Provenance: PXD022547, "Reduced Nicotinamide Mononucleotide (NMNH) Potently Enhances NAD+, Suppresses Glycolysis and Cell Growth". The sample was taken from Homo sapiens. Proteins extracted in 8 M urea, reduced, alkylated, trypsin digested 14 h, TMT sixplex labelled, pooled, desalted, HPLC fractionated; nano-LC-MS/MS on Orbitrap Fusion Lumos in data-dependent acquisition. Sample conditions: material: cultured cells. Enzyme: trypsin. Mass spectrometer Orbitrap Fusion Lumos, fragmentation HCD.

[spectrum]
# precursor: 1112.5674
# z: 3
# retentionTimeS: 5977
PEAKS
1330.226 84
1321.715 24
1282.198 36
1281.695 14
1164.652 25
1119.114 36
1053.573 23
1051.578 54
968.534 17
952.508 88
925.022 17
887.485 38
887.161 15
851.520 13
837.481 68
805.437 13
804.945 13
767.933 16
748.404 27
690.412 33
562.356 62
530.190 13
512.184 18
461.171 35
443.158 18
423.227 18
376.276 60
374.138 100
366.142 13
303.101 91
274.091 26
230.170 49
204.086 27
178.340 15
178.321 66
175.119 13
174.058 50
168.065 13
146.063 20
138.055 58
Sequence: [Acetyl]-MEASSEPPLDAK[TMT6plex]SDVTNQLVDFQWK[TMT6plex] - high, 99%
Mods: acetylation on the N-terminus, a TMT 6/10/11-plex tag on K12 and a TMT 6/10/11-plex tag on K25
Molecular formula: C142[13C]8H233N33[15N]2O48S
Monoisotopic mass: 3334.6797 Da
Backbone bonds with an ion: 14 of 24
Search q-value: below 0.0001
Stretches of unproven order: S5-E6, P8-D10, A11-Q18
Annotated peaks: a1 (146.063) | b1 (174.058) | whole tag (230.170) | b2 (303.101) | b3 (374.138) | y1 (376.276) | internal PPLD (423.227) | b4-H2O (443.158) | b4 (461.171) | b5-H2O (530.190) | y2 (562.356) | y3 (690.412) | y4 (837.481) | internal PPLDAK[TMT6plex] (851.520) | y5 (952.508) | y6 (1051.578) | y15 2+ (1119.114) | y7 (1164.652) | y18 2+ (1281.695) | y18 2+ 13C (1282.198) | y19-NH3 2+ (1321.715) | y19 2+ (1330.226)